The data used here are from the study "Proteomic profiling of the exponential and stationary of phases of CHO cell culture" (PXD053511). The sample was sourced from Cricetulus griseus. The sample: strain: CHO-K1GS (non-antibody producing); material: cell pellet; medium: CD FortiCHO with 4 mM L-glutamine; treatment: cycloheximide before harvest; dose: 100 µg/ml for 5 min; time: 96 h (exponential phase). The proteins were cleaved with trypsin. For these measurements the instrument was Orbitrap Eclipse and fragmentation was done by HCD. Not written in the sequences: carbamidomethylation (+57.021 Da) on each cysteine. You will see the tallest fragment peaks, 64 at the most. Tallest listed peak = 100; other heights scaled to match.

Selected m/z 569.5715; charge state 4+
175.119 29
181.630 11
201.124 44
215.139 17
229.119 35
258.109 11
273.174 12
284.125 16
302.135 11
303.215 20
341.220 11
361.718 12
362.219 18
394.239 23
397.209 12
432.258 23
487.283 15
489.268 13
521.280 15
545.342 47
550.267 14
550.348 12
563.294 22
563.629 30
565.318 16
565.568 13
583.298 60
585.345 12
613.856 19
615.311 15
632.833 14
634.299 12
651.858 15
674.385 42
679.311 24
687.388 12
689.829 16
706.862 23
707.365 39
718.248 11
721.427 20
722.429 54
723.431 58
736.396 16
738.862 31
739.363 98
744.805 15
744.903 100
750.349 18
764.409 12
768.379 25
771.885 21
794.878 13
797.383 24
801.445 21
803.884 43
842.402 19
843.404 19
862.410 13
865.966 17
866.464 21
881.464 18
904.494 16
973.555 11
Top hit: RPPAKPPTQPVGFDLEIEKR
Confidence in the match: near certain, 99%
Lower-ranked matches: nothing close
Mods: none
Molecular formula: C103H167N29O29
Share of listed intensity explained: 33%
Backbone bonds with an ion: 11 of 19
Protein: Targeting protein for Xklp2 isoform X1 (Tpx2, A0A9J7G6C5)
Location: 423-442
Observed mass: 2274.257 Da
Stretches of unproven order: R1-K5, P6-Q9, P10-V11
Identified fragments:
175.119 29 y1
181.630 11 none
201.124 44 none
215.139 17 none
229.119 35 none
258.109 11 none
273.174 12 y4++
284.125 16 none
302.135 11 none
303.215 20 y2
341.220 11 none
361.718 12 none
362.219 18 none
394.239 23 y6++
397.209 12 none
432.258 23 y3
487.283 15 b9++
489.268 13 none
521.280 15 none
545.342 47 y4
550.267 14 none
550.348 12 b5
563.294 22 none
563.629 30 none
565.318 16 precursor-NH3++++
565.568 13 precursor-NH3++++ isotope
583.298 60 none
585.345 12 b11++
613.856 19 b12++
615.311 15 none
632.833 14 none
634.299 12 none
651.858 15 y11++
674.385 42 y5
679.311 24 none
687.388 12 b13++
689.829 16 none
706.862 23 none
707.365 39 none
718.248 11 none
721.427 20 none
722.429 54 none
723.431 58 none
736.396 16 b14-NH3++
738.862 31 none
739.363 98 none
744.805 15 none
744.903 100 b14++
750.349 18 none
764.409 12 none
768.379 25 none
771.885 21 none
794.878 13 none
797.383 24 none
801.445 21 b15++
803.884 43 none
842.402 19 none
843.404 19 none
862.410 13 none
865.966 17 b16++
866.464 21 b16++ isotope
881.464 18 none
904.494 16 none
973.555 11 b9